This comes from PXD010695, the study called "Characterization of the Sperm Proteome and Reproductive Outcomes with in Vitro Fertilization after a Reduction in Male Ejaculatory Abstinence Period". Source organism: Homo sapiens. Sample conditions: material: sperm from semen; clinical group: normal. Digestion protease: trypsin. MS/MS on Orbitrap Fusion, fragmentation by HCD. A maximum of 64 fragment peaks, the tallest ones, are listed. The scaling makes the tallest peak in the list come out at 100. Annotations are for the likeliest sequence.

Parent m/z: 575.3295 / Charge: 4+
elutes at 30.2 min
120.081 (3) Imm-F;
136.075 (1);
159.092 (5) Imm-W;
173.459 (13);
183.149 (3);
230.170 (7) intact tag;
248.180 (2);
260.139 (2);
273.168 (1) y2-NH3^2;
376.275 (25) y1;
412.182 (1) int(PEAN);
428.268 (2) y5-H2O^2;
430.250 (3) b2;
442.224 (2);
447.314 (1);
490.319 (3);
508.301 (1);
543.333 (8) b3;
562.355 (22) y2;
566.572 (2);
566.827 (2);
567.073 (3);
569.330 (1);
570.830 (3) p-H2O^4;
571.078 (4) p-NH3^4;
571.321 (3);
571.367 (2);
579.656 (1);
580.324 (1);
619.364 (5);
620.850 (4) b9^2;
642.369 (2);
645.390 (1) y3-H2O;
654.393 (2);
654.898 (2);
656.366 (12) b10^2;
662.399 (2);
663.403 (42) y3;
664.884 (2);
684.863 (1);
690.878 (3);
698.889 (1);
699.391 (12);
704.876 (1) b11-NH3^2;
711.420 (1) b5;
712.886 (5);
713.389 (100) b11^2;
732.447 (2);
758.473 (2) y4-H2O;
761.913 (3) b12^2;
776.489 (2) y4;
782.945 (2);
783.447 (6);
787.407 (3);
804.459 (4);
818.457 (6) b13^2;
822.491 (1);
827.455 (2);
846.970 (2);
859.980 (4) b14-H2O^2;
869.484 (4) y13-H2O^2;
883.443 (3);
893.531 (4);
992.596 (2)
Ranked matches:
  (+229.16)-EALPAFRPEANPLTWK(+229.16) | very strong
Elemental formula: C102[13C]8H170N24[15N]2O27 | Mass error: -2.1 ppm | Matched intensity: 71% | Cleavages seen: 10 of 15 | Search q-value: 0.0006 | From protein: Alpha-aminoadipic semialdehyde synthase, mitochondrial (AASS, Q9UDR5) | Protein positions: 746-761 | Protein's organism: Homo sapiens | Neutral mass: 2297.289 Da | Residues whose order the peaks leave open: E1-A2, P4-A5, F6-E9